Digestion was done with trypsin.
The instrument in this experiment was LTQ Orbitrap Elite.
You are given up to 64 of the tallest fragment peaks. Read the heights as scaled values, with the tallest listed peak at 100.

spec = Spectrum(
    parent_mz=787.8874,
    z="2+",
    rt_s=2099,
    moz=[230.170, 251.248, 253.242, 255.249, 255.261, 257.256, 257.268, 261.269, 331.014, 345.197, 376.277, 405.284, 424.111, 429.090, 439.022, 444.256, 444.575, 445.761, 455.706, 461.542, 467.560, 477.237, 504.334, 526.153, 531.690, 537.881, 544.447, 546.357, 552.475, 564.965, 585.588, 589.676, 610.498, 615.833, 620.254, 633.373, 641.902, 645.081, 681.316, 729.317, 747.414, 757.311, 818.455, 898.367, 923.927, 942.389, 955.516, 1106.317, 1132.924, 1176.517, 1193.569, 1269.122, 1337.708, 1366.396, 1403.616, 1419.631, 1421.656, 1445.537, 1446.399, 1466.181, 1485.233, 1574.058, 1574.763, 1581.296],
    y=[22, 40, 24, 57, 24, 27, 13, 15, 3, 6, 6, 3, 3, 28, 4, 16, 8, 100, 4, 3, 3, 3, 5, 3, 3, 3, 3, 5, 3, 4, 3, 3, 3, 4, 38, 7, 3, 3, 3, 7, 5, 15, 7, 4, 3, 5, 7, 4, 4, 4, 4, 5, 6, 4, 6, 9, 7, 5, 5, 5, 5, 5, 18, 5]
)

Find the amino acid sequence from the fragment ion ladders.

The neutral mass of the precursor (m/z 787.8874, 2+) is 1573.760 Da.

y ladder, starting at 19.018 for water plus a proton, read from the C-terminus:
y1 376.277: +357.259 = K(+229.16)
y2 504.334: +128.057 = Q
y3 633.373: +129.039 = E
y4 747.414: +114.041 = N
y5 818.455: +71.041 = A
y6 955.516: +137.061 = H
Step from the final y ion to the whole peptide (MH+): 619.25 = a gap of unknown composition

b series | from N-terminus | start H+ (1.007):
b1 345.197: +344.190 = D with the terminal +229.16
b3 620.254: +275.057 = a gap that fits C(+57.02) + D (order open)
b4 757.311: +137.057 = H
b6 942.389: +185.078 = a gap that fits A + N, or G + Q (order open)
End of the b ladder to MH+ - H2O: 614.37 = a gap of unknown composition

That gives [TMT6plex]-D(275.057 Da)HANEQK[TMT6plex]; these steps do not settle the rest.

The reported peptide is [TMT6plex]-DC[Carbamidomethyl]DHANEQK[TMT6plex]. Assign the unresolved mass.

275.057 Da is C[Carbamidomethyl]D, whose residues add up to 275.058.
Calculated mass 1573.756 Da; observed 1573.760 Da.

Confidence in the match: 0.99
Peaks accounted for:
- tag ion, 230.170
- b1, 345.197
- y1, 376.277
- a2, 477.237
- y2, 504.334
- b3, 620.254
- y3, 633.373
- a4, 729.317
- y4, 747.414
- b4, 757.311
- y5, 818.455
- b6, 942.389
- y6, 955.516
- precursor, 1574.763